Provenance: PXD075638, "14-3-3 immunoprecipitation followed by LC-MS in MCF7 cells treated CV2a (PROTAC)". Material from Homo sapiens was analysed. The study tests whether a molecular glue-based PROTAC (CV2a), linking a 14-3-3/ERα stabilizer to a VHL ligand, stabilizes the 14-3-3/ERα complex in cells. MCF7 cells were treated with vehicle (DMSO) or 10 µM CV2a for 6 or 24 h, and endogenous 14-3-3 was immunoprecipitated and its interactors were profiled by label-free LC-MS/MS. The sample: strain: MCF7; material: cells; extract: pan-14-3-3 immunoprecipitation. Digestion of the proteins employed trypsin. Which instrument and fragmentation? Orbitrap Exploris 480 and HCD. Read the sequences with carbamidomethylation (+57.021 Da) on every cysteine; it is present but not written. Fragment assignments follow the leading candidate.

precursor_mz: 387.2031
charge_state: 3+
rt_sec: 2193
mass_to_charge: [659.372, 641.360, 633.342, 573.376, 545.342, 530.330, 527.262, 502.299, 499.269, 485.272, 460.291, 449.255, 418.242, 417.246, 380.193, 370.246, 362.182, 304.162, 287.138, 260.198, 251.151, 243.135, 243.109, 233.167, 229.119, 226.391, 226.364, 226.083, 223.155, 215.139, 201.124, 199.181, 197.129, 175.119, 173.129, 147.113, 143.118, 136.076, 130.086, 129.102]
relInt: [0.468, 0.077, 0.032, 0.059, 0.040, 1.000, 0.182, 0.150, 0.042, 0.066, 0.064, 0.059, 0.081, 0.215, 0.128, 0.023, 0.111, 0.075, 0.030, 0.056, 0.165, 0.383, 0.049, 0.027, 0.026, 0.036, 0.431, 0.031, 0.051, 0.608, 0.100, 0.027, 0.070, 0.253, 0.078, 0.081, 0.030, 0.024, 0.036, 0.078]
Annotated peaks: 147.113 is y1 +K; 260.198 is y2 +L; 502.299 is y4 +NQ; 633.342 is y5 +M; 251.151 is b2 +HL; 380.193 is b3 +E; 527.262 is b4 +F; 129.102 is y1-18; 130.086 is y1-17; 370.246 is y3-18; 485.272 is y4-17; 362.182 is b3-18; 223.155 is a2; 499.269 is a4
Likeliest peptide: HLEFMNQLK
Chance of being right: 99%
Elemental formula: C52H82N14O14S
Precursor error: +1.6 ppm
Bond coverage: 6 of 8
Protein match: Kinesin light chain 1 (KLC1, Q07866)
Residues: 147-155
Residues whose order the peaks leave open: H1-L2, N6-Q7